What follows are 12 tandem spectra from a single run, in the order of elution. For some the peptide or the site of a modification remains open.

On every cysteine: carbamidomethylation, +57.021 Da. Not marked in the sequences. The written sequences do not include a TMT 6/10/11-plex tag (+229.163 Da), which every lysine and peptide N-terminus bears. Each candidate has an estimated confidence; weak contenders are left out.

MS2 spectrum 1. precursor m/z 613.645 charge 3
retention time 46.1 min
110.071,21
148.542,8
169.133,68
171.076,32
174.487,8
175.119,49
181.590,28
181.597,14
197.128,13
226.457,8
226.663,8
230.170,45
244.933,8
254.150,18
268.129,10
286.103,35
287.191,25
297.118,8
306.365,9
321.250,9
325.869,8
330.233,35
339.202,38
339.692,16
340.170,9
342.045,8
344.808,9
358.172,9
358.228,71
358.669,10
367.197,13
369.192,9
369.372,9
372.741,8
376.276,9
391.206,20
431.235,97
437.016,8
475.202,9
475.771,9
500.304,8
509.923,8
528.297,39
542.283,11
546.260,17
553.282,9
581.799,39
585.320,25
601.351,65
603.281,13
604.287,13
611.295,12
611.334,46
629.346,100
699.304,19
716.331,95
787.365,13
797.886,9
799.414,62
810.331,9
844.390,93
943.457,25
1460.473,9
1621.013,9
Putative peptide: GAP(+15.99)GTP(+15.99)GPVGAP(+15.99)GDAGQR
Probability correct: 75%
Fragment assignments:
175.12	y1
431.24	y4
546.26	y5
603.28	y6
716.33	y7
358.67	y7++
787.37	y8
844.39	y9
943.46	y10
287.19	b1
358.23	b2
528.30	b4
629.35	b5
799.41	b7
699.30	y7-NH3
611.33	b5-H2O
330.23	a2
500.30	a4
601.35	a5
169.13	int(PV-CO)
171.08	int(P(+15.99)G)
197.13	int(PV)
254.15	int(GPV)
268.13	int(P(+15.99)GP)
286.10	int(P(+15.99)GD)
367.20	int(P(+15.99)GPV)
230.17	whole tag

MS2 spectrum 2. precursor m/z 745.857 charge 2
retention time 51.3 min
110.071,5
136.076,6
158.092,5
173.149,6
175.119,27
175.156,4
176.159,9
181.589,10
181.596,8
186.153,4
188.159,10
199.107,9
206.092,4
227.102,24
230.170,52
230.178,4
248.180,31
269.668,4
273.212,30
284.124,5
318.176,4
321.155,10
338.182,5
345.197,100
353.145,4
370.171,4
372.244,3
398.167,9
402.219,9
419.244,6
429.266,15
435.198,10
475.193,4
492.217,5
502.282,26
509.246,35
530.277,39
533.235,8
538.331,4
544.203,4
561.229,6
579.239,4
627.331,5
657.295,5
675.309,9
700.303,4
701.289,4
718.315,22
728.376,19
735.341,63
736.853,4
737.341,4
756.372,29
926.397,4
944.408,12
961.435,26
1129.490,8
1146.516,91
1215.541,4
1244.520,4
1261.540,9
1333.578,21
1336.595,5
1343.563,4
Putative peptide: N(+0.98)GQPEPEGNYR
Probability correct: 99%
Backbone bonds with an ion: 8 of 10
Order not shown by the fragments: P6-E7, G8-N9
Fragment assignments:
175.12	y1
338.18	y2
509.25	y4
735.34	y6
961.44	y8
1146.52	y10
345.20	b1
402.22	b2
530.28	b3
627.33	b4
756.37	b5
158.09	y1-NH3
321.16	y2-NH3
435.20	y3-NH3
492.22	y4-NH3
718.32	y6-NH3
944.41	y8-NH3
1129.49	y10-NH3
502.28	a3
728.38	a5
736.85	precursor-H2O++
737.34	precursor-NH3++
199.11	int(PE-CO)
227.10	int(PE)
284.12	int(PEG)
398.17	int(PEGN)
561.23	int(PEGNY)
136.08	Y immonium
230.17	whole tag

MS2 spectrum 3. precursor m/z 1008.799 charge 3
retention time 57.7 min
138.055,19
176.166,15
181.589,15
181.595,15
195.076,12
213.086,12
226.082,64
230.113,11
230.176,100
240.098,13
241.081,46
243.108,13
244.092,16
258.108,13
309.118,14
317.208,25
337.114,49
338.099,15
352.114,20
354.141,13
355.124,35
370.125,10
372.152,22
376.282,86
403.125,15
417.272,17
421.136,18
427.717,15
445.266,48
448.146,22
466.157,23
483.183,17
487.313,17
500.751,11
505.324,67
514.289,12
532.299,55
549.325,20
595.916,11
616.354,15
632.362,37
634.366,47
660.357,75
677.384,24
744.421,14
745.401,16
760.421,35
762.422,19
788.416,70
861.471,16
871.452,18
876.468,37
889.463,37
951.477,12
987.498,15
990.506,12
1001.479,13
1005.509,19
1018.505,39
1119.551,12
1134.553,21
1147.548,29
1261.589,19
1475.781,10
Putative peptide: SQSQQTEENQEENQEENQEEK isolated at M+1
Probability correct: 98%
Backbone bonds with an ion: 16 of 20
Order not shown by the fragments: Q10-Q14
Fragment assignments:
376.28	y1
505.32	y2
634.37	y3
762.42	y4
876.47	y5
1005.51	y6
1134.55	y7
317.21	b1
445.27	b2
532.30	b3
660.36	b4
788.42	b5
889.46	b6
1018.51	b7
1147.55	b8
1261.59	b9
487.31	y2-H2O
616.35	y3-H2O
744.42	y4-H2O
745.40	y4-NH3
987.50	y6-H2O
514.29	b3-H2O
871.45	b6-H2O
1001.48	b7-NH3
417.27	a2
632.36	a4
760.42	a5
861.47	a6
990.51	a7
1119.55	a8
226.08	int(EN-H2O)
230.11	int(QT)
240.10	int(QE-H2O)
243.11	int(NQ)
244.09	int(EN)
258.11	int(QE)
354.14	int(ENQ-H2O)
372.15	int(ENQ)

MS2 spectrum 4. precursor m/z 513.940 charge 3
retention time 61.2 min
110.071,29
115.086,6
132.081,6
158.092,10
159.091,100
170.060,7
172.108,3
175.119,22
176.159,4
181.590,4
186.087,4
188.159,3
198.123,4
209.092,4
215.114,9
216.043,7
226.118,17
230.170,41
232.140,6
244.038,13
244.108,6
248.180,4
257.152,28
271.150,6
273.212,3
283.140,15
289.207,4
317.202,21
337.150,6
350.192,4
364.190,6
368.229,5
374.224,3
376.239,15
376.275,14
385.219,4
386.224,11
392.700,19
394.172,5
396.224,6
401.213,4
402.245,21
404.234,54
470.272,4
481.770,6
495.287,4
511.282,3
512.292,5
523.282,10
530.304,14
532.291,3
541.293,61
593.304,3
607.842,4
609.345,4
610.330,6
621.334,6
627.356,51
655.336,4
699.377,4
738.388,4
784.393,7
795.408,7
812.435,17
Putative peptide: SSHWGQPQGLGR isolated at M+1
Probability correct: 99%
Backbone bonds with an ion: 10 of 11
Order not shown by the fragments: G9-L10
Fragment assignments:
175.12	y1
232.14	y2
402.25	y4
530.30	y5
627.36	y6
812.44	y8
317.20	b1
404.23	b2
541.29	b3
271.15	b3++
364.19	b4++
784.39	b5
392.70	b5++
158.09	y1-NH3
215.11	y2-NH3
385.22	y4-NH3
610.33	y6-NH3
738.39	y7-NH3
795.41	y8-NH3
386.22	b2-H2O
523.28	b3-H2O
289.21	a1
376.24	a2
186.09	int(GQ)
198.12	int(QP-CO)
226.12	int(QP)
244.11	int(WG)
283.14	int(GQP)
396.22	int(PQGL)
110.07	H immonium
159.09	W immonium
230.17	whole tag

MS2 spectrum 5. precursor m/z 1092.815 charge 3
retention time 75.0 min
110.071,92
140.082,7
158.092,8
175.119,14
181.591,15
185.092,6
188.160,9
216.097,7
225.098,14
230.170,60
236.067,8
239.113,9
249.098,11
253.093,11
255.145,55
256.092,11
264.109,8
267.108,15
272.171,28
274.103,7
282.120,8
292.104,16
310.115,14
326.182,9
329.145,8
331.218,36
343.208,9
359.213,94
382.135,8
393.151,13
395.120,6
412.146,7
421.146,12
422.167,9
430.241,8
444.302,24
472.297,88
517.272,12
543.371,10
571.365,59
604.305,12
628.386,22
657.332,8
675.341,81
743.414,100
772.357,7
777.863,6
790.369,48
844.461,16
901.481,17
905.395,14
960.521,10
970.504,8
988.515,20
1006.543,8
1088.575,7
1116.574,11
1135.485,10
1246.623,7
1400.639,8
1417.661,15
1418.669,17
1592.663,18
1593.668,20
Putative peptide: ELVGDTGSQEGDHEPSGSETEDDASSSAPR isolated at M+1
Probability correct: 99%
Backbone bonds with an ion: 22 of 29
Order not shown by the fragments: E10-D12, P15-E19, T20-E21
Fragment assignments:
175.12	y1
272.17	y2
343.21	y3
430.24	y4
517.27	y5
604.31	y6
675.34	y7
790.37	y8
905.40	y9
1135.49	y11
1592.66	y16
359.21	b1
472.30	b2
571.37	b3
628.39	b4
743.41	b5
844.46	b6
901.48	b7
988.52	b8
1116.57	b9
1417.66	b12
777.86	b13++
158.09	y1-NH3
255.15	y2-NH3
326.18	y3-NH3
657.33	y7-H2O
772.36	y8-H2O
970.50	b8-H2O
1400.64	b12-NH3
331.22	a1
444.30	a2
543.37	a3
960.52	a8
1088.58	a9
185.09	int(PS)
216.10	int(SQ)
225.10	int(DH-CO)
239.11	int(HE-CO)
249.10	int(HE-H2O)
253.09	int(DH)
256.09	int(GDT-H2O)
267.11	int(HE)
274.10	int(GDT)
310.12	int(GDH)
329.15	int(PSGS)
382.14	int(DHE)
110.07	H immonium
230.17	whole tag
1418.67	b12 isotope
1593.67	y16 isotope

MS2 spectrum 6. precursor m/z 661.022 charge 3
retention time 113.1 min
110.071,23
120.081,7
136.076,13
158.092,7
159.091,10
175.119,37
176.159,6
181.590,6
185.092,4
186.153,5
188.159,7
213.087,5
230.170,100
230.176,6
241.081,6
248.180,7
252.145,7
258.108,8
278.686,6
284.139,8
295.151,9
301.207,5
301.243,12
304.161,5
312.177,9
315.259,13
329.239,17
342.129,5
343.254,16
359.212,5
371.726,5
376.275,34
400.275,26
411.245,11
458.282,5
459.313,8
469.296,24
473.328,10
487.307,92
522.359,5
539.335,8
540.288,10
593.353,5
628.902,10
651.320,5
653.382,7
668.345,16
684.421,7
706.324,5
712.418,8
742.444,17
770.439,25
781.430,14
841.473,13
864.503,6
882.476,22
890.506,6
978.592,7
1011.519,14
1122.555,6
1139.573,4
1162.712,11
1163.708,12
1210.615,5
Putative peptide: VASPWAQETLQEVHR isolated at M+1
Probability correct: 99%
Backbone bonds with an ion: 13 of 14
Order not shown by the fragments: P4-W5
Fragment assignments:
175.12	y1
312.18	y2
411.25	y3
540.29	y4
668.35	y5
781.43	y6
882.48	y7
1011.52	y8
1139.57	y9
1210.62	y10
329.24	b1
400.28	b2
487.31	b3
770.44	b5
841.47	b6
158.09	y1-NH3
295.15	y2-NH3
651.32	y5-NH3
1122.56	y9-NH3
469.30	b3-H2O
301.24	a1
459.31	a3
742.44	a5
185.09	int(SP)
258.11	int(QE)
284.14	int(PW)
110.07	H immonium
159.09	W immonium
230.17	whole tag

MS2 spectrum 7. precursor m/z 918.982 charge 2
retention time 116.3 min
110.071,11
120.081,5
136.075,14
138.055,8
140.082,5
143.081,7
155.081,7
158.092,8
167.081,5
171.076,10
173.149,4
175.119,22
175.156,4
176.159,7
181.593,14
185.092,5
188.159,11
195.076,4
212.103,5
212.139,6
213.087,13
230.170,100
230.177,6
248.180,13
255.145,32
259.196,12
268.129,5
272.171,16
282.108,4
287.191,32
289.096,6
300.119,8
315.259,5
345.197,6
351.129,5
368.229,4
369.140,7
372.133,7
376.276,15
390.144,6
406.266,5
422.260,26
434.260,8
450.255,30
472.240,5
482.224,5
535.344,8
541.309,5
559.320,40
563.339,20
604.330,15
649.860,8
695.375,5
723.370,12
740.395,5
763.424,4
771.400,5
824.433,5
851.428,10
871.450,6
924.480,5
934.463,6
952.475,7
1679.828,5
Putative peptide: GYICQTLPDSSLPR isolated at M+1
Probability correct: 99%
Backbone bonds with an ion: 10 of 13
Order not shown by the fragments: P8-D9, S10-L12
Fragment assignments:
175.12	y1
272.17	y2
559.32	y5
771.40	y7
287.19	b1
450.26	b2
563.34	b3
723.37	b4
851.43	b5
952.48	b6
158.09	y1-NH3
255.15	y2-NH3
368.23	y3-NH3
541.31	y5-H2O
934.46	b6-H2O
259.20	a1
422.26	a2
535.34	a3
695.38	a4
924.48	a6
185.09	int(PD-CO)
213.09	int(PD)
282.11	int(PDS-H2O)
289.10	int(CQ)
300.12	int(PDS)
372.13	int(CQT-H2O)
390.14	int(CQT)
136.08	Y immonium
230.17	whole tag

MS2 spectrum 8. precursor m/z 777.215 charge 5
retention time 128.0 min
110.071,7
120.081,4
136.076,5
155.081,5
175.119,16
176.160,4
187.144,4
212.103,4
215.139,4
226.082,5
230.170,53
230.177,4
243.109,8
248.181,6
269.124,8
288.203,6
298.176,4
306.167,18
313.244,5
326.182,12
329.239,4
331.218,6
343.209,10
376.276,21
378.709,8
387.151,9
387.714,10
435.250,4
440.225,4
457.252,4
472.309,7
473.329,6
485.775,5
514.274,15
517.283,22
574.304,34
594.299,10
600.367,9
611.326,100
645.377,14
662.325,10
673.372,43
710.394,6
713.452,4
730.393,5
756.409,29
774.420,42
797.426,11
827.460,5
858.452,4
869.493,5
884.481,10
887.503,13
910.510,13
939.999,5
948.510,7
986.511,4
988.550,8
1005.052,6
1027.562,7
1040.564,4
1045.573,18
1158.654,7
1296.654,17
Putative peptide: TADGVTLTGINQTGDQALQNKPSSDLSVPGNPAR isolated at M+1
Probability correct: 98%
Backbone bonds with an ion: 23 of 33
Order not shown by the fragments: A2-D3, N11-Q16, P22-D25, P32-A33
Fragment assignments:
175.12	y1
343.21	y3
457.25	y4
514.27	y5
611.33	y6
306.17	y6++
710.39	y7
797.43	y8
910.51	y9
1296.65	y13
827.46	y14++
884.48	y15++
948.51	y16++
1005.05	y17++
1040.56	y18++
331.22	b1
517.28	b3
574.30	b4
673.37	b5
774.42	b6
887.50	b7
988.55	b8
1045.57	b9
1158.65	b10
326.18	y3-NH3
440.23	y4-NH3
594.30	y6-NH3
940.00	y16-NH3++
756.41	b6-H2O
869.49	b7-H2O
1027.56	b9-H2O
645.38	a5
155.08	int(PG)
187.14	int(TL-CO)
212.10	int(NP)
215.14	int(TL)
243.11	int(NQ)
269.12	int(PGN)
387.15	int(PSSD)
472.31	int(NK)
600.37	int(QNK)
713.45	int(LQNK)
230.17	whole tag

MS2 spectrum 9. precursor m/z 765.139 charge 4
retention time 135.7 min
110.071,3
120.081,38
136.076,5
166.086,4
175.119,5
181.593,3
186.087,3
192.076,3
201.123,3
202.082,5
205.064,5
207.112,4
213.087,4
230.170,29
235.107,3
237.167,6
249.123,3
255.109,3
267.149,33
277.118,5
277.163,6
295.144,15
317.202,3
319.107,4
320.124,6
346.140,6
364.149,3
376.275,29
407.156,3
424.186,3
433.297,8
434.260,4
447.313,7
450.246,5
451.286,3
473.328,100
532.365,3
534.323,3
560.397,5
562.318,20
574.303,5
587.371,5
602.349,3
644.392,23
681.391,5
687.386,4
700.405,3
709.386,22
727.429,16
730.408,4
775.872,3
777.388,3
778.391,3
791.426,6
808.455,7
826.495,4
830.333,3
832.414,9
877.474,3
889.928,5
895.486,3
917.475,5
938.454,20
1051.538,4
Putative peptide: SWVQFNSNSQLM(+15.99)YGLPDSSHVGK isolated at M+2
Probability correct: 35%
Other possibilities: SWVQFNSNSQLMYGLP(+15.99)DSSHVGK isolated at M+2 [15%]; SWVQFNSN(+0.98)SQLM(+15.99)YGLPDSSHVGK isolated at M+1 [5%]; SWVQFN(+0.98)SNSQLM(+15.99)YGLPDSSHVGK isolated at M+1 [5%]
Fragment assignments (best match):
376.28	y1
433.30	y2
532.37	y3
317.20	b1
602.35	b3
730.41	b4
877.47	b5
110.07	H immonium
120.08	F immonium
136.08	Y immonium
230.17	whole tag

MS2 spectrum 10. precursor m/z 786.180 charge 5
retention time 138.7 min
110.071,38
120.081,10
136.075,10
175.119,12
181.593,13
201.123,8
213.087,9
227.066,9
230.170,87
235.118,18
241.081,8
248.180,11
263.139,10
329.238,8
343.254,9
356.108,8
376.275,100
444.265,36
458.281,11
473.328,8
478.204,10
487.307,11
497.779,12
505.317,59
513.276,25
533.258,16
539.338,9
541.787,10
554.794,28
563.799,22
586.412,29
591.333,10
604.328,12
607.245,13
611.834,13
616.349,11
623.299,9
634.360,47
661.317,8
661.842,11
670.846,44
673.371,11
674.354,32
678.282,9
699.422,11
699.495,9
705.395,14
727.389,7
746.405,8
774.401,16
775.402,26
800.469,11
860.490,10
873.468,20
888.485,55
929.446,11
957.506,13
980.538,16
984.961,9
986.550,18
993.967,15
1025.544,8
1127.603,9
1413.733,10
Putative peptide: SLEDTLHTVDLSSDDELPHNEEALEDSAEEK isolated at M+1
Probability correct: 90%
Backbone bonds with an ion: 13 of 30
Order not shown by the fragments: S1-D4, V9-D10, S12-D15, L17-S27
Fragment assignments:
376.28	y1
505.32	y2
634.36	y3
705.40	y4
674.35	b4
775.40	b5
888.49	b6
1025.54	b7
513.28	b7++
563.80	b8++
670.85	b10++
727.39	b11++
929.45	b15++
993.97	b16++
487.31	y2-H2O
616.35	y3-H2O
554.79	b8-H2O++
604.33	b9-H2O++
661.84	b10-H2O++
984.96	b16-H2O++
860.49	a6
201.12	int(TV)
235.12	int(PH)
478.20	int(PHNE)
607.25	int(PHNEE)
678.28	int(PHNEEA)
110.07	H immonium
230.17	whole tag

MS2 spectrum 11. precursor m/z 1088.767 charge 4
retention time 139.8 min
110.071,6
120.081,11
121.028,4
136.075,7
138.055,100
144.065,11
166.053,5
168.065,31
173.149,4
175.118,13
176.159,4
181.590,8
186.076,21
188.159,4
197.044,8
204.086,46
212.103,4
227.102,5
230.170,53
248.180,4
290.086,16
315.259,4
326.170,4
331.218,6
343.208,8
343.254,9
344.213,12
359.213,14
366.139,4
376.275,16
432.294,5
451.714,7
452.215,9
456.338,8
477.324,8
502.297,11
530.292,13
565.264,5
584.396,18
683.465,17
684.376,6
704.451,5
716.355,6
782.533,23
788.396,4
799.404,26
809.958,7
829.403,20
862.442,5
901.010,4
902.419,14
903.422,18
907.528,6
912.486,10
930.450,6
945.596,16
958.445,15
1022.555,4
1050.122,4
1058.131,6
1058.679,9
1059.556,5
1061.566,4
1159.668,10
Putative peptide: EPLDDLFPNDDDDPGQGIQQQHSSAAAAAQQGGYEIPAR isolated at M+1
Probability correct: 60%
Fragment assignments:
175.12	y1
343.21	y3
862.44	y8
359.21	b1
684.38	b4
799.40	b5
912.49	b6
1059.56	b7
788.40	y7-NH3
331.22	a1
110.07	H immonium
120.08	F immonium
136.08	Y immonium
230.17	whole tag

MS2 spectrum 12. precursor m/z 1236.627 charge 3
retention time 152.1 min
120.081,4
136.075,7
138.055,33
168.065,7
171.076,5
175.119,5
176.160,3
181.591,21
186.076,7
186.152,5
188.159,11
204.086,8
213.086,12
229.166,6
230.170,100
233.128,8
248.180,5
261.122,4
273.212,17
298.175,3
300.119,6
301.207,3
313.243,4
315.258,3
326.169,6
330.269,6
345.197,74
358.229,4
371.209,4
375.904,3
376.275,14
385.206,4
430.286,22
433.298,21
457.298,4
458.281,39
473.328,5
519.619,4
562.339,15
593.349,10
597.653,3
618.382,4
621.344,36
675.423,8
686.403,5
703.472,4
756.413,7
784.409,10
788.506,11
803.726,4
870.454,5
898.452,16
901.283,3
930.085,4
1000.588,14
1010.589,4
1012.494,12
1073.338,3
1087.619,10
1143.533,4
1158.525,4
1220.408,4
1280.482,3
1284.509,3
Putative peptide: DIYYNNMEEVCGGDKPYLSPDILEGK isolated at M+1
Probability correct: 99%
Backbone bonds with an ion: 14 of 25
Protein: Atlastin GTPase 3 (ATL3, A0A0B8RTX1)
Species: Sus scrofa
Order not shown by the fragments: E8-L18, P20-D21
Fragment assignments:
376.28	y1
433.30	y2
562.34	y3
675.42	y4
788.51	y5
1000.59	y7
1087.62	y8
345.20	b1
458.28	b2
621.34	b3
784.41	b4
898.45	b5
1012.49	b6
1143.53	b7
430.29	a2
593.35	a3
756.41	a4
870.45	a5
213.09	int(PD)
233.13	int(PY-CO)
261.12	int(PY)
298.18	int(LSP)
300.12	int(SPD)
326.17	int(PDI)
618.38	int(KPY)
136.08	Y immonium
230.17	whole tag

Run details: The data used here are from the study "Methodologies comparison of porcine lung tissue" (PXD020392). Sample source (organism): Sus scrofa domesticus. The sample: material: lung tissue; tmt mix: control and hydrogen sulfide inhalation lung samples; fraction: fraction 4. Proteolytic enzyme: trypsin. Data were collected with HCD fragmentation on Orbitrap Fusion Lumos.